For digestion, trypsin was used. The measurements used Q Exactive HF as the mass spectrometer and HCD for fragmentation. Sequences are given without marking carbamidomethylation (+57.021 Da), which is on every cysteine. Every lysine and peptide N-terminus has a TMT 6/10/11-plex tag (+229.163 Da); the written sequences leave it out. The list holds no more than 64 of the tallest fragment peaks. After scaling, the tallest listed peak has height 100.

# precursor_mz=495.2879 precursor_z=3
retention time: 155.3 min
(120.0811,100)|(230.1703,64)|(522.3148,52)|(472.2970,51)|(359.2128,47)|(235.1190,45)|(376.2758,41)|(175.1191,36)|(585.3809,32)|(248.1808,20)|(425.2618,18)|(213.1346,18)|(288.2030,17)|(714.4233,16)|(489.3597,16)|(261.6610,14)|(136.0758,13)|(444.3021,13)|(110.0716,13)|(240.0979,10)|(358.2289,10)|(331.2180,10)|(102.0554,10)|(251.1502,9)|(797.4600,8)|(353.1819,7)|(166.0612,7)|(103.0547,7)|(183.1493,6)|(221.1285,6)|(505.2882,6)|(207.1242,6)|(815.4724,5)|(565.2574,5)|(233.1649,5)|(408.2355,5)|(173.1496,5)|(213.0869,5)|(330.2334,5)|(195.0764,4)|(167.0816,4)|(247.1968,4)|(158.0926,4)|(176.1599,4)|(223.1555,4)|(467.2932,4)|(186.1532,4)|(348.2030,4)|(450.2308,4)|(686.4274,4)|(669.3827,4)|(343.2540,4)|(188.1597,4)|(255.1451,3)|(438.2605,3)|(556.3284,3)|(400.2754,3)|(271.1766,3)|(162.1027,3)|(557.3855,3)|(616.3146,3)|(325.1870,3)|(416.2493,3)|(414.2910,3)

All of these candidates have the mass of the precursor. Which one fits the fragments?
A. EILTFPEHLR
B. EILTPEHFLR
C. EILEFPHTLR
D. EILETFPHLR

EILETFPHLR, option D.

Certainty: almost certain, 99%
Matched peaks: imm(E) at 102.0554, imm(H) at 110.0716, imm(F) at 120.0811, y1-NH3 at 158.0926, y1 at 175.1191, int PH-CO at 207.1242, y3 2+ at 213.1346, int HL-CO at 223.1555, intact tag at 230.1703, int PH at 235.1190, int HL at 251.1502, y4 2+ at 261.6610, y2-NH3 at 271.1766, y2 at 288.2030, a1 at 331.2180, int PHL at 348.2030, b1 at 359.2128, y3-NH3 at 408.2355, y3 at 425.2618, a2 at 444.3021, b2 at 472.2970, y4-NH3 at 505.2882, y4 at 522.3148, a3 at 557.3855, b3 at 585.3809, y5 at 669.3827, a4 at 686.4274, b4 at 714.4233, b5-H2O at 797.4600, b5 at 815.4724